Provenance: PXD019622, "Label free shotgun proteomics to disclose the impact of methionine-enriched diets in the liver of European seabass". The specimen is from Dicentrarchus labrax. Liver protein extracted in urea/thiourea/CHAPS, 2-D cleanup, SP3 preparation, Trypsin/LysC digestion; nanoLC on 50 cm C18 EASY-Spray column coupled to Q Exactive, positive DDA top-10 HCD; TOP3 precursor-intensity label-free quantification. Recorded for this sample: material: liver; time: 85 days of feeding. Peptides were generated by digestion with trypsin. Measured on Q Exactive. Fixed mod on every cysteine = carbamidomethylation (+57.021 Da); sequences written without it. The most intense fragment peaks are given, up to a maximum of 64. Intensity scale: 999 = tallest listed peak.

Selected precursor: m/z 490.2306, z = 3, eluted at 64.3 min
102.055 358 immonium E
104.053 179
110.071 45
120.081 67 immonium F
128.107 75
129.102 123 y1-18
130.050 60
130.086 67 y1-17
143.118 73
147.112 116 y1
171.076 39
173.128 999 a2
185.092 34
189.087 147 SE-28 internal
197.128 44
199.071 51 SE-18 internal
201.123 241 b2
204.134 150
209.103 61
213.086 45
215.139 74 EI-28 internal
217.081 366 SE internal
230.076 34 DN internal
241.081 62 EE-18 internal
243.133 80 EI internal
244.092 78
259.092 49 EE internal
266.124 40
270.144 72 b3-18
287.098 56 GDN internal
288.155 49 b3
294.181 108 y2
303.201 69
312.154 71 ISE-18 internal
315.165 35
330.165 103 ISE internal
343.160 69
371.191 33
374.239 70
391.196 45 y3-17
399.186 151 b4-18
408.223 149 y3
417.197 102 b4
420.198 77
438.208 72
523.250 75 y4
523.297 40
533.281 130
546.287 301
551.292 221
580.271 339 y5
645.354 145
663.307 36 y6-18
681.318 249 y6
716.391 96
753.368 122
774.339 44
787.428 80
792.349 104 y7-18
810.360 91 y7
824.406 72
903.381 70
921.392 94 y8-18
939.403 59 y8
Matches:
  SISEIEETGDNFK	99%
Mods: none; Monoisotopic mass: 1467.6729 Da; Precursor error: -2.0 ppm; Intensity explained: 64%; Bond coverage: 11 of 12; Observed mass: 1467.670 Da
Likely co-fragmented peptide: AHGATIMAAVGDAVGK, 3+, precursor 490.26. Ions: 204.134 [y2]; 209.103 [b2]; 266.124 [b3]; 303.201 [y3]; 374.239 [y4]; 438.208 [b5]; 546.287 [y6]; 551.292 [b6]; 645.354 [y7]; 716.391 [y8]; 753.368 [b8]; 787.428 [y9]; 824.406 [b9]